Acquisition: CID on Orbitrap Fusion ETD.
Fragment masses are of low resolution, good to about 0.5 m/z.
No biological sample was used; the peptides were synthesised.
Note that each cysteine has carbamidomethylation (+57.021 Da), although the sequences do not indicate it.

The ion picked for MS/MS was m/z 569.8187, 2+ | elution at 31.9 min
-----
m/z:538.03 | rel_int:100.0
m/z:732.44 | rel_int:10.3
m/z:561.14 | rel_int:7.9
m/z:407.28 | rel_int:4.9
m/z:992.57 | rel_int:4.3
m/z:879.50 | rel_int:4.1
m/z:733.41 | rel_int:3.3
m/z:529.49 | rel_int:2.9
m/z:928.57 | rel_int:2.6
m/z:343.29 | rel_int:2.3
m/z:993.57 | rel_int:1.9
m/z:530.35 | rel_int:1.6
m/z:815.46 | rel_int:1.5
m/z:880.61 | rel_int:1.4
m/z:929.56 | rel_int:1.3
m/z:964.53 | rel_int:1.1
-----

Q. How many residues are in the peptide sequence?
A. Number of residues: 9.

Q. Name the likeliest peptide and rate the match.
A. RLFLSDM(ox)IK
P(correct): 99%

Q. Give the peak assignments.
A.
  407.28 y3
  530.35 b4
  732.44 b6
  879.50 b7
  992.57 b8
  733.41 b6 isotope
  880.61 b7 isotope
  993.57 b8 isotope

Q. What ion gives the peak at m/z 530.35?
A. The ion b4 accounts for m/z 530.35: the first 4 residues (RLFL), charge 1+.